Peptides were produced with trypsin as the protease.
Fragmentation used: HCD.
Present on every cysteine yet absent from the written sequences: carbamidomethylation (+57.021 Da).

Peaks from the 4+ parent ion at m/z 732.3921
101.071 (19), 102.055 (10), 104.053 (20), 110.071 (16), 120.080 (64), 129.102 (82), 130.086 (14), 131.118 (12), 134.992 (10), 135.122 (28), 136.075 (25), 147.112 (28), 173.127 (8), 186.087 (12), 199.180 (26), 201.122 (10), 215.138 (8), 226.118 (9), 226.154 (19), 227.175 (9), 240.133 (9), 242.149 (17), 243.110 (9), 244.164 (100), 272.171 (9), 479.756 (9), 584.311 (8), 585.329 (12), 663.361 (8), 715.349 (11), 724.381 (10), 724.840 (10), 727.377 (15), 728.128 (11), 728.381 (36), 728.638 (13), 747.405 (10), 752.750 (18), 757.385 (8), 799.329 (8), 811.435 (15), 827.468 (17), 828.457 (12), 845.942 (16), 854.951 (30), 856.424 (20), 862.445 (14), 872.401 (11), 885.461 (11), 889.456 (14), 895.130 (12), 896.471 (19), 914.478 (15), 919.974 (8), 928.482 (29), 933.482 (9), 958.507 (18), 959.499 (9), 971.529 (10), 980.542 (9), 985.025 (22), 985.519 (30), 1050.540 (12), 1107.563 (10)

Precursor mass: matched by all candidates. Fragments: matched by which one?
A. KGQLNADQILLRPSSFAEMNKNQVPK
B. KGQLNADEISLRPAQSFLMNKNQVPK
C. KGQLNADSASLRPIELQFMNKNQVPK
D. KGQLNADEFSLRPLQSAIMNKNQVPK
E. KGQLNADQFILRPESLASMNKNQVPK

Candidate B. Tally of matched b and y ions: 13 for A, 19 for B, 13 for C, 15 for D and 13 for E.

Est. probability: 0.99
Labelled peaks: [(101.071, "immonium Q"), (102.055, "immonium E"), (104.053, "immonium M"), (120.080, "immonium F"), (129.102, "y_1-H2O"), (130.086, "y_1-NH3"), (147.112, "y_1"), (173.127, "int(IS-CO)"), (186.087, "int(GQ)"), (201.122, "int(IS)"), (226.154, "y_2-H2O"), (242.149, "int(QL)"), (244.164, "y_2"), (479.756, "y_8²⁺"), (585.329, "y_5"), (663.361, "b_12²⁺"), (727.377, "b_7"), (728.128, "precursor-NH3⁴⁺"), (728.381, "precursor-NH3⁴⁺ 13C"), (728.638, "precursor-NH3⁴⁺ 13C2"), (747.405, "b_14²⁺"), (811.435, "b_15²⁺"), (827.468, "y_7"), (845.942, "b_16-H2O²⁺"), (854.951, "b_16²⁺"), (856.424, "b_8"), (895.130, "b_24³⁺"), (914.478, "y_24³⁺"), (919.974, "b_17-NH3²⁺"), (928.482, "b_17²⁺"), (933.482, "y_25³⁺"), (958.507, "y_8"), (985.025, "b_18²⁺"), (985.519, "b_18²⁺ 13C"), (1050.540, "b_19²⁺"), (1107.563, "b_20²⁺")]